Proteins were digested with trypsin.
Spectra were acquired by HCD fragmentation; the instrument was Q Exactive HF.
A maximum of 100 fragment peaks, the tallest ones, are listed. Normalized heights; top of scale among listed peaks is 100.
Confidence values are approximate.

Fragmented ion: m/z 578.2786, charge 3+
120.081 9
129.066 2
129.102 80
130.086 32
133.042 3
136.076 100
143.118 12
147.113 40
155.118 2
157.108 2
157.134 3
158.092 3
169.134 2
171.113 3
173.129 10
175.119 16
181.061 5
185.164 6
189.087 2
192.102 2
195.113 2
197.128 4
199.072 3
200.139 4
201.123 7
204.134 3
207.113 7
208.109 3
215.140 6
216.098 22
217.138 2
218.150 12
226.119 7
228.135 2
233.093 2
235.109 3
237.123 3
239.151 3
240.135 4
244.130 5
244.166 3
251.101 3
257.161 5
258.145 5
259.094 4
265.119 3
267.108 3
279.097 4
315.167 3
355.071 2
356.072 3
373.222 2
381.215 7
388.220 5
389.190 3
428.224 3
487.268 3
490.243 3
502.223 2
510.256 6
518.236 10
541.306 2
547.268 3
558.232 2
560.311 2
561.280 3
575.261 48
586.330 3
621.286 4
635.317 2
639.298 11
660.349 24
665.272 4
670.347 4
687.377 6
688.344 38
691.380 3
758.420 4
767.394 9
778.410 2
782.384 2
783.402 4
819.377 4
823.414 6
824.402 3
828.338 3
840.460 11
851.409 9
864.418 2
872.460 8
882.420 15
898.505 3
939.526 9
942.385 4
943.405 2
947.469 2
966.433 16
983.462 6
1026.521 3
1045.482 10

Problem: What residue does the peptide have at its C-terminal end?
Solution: That is lysine (K).

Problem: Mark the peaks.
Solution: y1-18 = 129.102, y1-17 = 130.086, imm Y = 136.076, internal GI-28 = 143.118, y1 = 147.113, internal GI = 171.113, y2-18 = 200.139, y2-17 = 201.123, internal YA-28 = 207.113, y2 = 218.150, internal MT = 233.093, internal YA = 235.109, internal KE-18 = 240.135, internal DK = 244.130, internal YD-28 = 251.101, internal KE = 258.145, internal EE = 259.094, internal YD = 279.097, y3 = 381.215, a4 = 490.243, y4 = 510.256, b4 = 518.236, a5 = 547.268, b5-17 = 558.232, b5 = 575.261, y5-18 = 621.286, y5 = 639.298, a6 = 660.349, b6 = 688.344, y6 = 767.394, a7 = 823.414, b7 = 851.409, y7 = 882.420, b8 = 966.433, y8 = 1045.482

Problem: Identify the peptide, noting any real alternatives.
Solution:
1) RMTEGIYDKEEYAK, probability 0.99

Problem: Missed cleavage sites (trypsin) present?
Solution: Yes, 2: after R1 and K9.

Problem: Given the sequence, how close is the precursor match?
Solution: Error +0.1 ppm vs. calculated m/z 578.2785.